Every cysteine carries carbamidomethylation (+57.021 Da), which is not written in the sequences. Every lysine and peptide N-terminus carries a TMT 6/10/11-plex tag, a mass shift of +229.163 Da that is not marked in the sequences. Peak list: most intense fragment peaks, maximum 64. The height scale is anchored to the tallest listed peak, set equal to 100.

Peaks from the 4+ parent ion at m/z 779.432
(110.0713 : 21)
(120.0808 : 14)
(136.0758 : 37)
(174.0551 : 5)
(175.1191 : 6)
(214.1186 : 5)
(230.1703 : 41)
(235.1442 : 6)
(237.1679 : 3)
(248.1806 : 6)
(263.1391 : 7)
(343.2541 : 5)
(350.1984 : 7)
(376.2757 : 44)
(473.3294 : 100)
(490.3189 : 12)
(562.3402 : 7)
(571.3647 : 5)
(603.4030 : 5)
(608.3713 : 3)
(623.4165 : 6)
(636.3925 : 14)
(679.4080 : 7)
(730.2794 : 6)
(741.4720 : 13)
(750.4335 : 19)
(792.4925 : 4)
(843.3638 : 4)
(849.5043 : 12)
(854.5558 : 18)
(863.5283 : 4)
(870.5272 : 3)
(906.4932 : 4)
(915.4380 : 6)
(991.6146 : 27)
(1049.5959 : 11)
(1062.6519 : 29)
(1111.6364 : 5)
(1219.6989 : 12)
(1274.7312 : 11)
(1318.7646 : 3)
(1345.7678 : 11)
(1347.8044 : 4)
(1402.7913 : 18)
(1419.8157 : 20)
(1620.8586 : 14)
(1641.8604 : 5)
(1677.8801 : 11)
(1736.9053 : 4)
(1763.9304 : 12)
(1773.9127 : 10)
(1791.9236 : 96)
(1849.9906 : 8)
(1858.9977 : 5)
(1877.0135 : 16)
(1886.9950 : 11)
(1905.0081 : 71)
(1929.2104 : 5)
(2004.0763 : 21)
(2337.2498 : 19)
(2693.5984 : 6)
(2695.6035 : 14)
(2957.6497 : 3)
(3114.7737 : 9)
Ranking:
1. LVEGILHAPDAGW(diox)GNLVYVVNYPK [good, 90%]
Formula: C140[13C]8H226N32[15N]2O39 | Share of listed intensity explained: 75% | Cleavages seen: 19 of 23 | From protein: TAR DNA-binding protein 43 (TARDBP, Q13148) | Protein positions: 56-79 | Organism: Homo sapiens | Order not fixed by the main ion series: V2-E3, G4-I5, P9-D10, Y18-V19
Fragment matches:
y1 376.2757
y2 473.3294
y2^2+ 237.1679
y3 636.3925
y4 750.4335
y5 849.5043
y7 1111.6364
b1 343.2541
b3 571.3647
b5 741.4720
b6 854.5558
b7 991.6146
b8 1062.6519
b10 1274.7312
b11 1345.7678
b12 1402.7913
b13 1620.8586
b14 1677.8801
b15 1791.9236
b16 1905.0081
b17 2004.0763
b15-H2O 1773.9127
b16-H2O 1886.9950
a15 1763.9304
a16 1877.0135
internal-VN 214.1186
internal-VY-CO 235.1442
internal-VY 263.1391
H immonium 110.0713
Y immonium 136.0758
intact tag 230.1703

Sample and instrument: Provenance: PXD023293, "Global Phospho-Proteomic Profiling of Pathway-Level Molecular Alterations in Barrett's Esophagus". Sampled organism(s): Homo sapiens. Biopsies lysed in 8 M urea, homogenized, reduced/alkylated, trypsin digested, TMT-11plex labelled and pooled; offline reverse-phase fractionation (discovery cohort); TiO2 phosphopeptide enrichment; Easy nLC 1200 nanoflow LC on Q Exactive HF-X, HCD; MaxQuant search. The sample: material: esophageal biopsy; multiplexed: Barrett's esophagus, paired adjacent normal and non-Barrett's control biopsies. Protease for the digest: trypsin. Instrument used: Q Exactive HF-X. Processing: isotope clusters collapsed and converted to charge 1; other peaks left as measured.